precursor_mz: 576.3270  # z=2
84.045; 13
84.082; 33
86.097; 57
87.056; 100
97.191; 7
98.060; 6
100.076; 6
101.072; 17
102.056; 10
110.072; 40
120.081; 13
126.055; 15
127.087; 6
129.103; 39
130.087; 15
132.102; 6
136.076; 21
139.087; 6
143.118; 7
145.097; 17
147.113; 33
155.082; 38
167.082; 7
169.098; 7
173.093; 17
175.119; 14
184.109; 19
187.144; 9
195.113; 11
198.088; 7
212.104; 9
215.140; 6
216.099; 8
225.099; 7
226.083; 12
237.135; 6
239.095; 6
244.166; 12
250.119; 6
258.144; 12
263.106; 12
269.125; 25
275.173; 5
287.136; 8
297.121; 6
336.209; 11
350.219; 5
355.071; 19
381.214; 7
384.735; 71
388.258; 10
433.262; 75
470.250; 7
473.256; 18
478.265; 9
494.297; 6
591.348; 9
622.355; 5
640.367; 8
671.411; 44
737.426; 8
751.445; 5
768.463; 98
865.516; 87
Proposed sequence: ATNPPPSVLQK
Confidence: 0.99
Calculated monoisotopic mass: 1150.6346 Da; Precursor mass error: +4.2 ppm; Explained intensity: 74%; Bonds covered: 7 of 10; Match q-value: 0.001; From protein: Vitellogenin A (VgA, A0A1L5LBJ0); Location: 205-215; Peptide ends: one end was not made by the enzyme; Stretches of unproven order: A1-T2, P6-V8
Fragment assignments: y1 (147.113), y2 (275.173), y3 (388.258), y6 (671.411), y6++ (336.209), y7 (768.463), y7++ (384.735), y8 (865.516), y8++ (433.262), b2 (173.093), b3 (287.136), y1-H2O (129.103), y1-NH3 (130.087), y2-NH3 (258.144), b2-H2O (155.082), b3-H2O (269.125), a2 (145.097), int. NP-CO (184.109), int. PP (195.113), int. TN-H2O (198.088), int. NP (212.104), int. TN (216.099), int. PPSV (381.214), int. PPPSV (478.265), int. PPSVL (494.297), int. PPPSVL (591.348), int. PPSVLQ (622.355), immonium Q-NH3 (84.045), immonium K-NH3 (84.082), immonium L/I (86.097), immonium N (87.056), immonium Q (101.072)

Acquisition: Sample conditions: material: dried whole insect powder. Enzymatic digestion was performed using trypsin. The measurements were made on Q Exactive HF.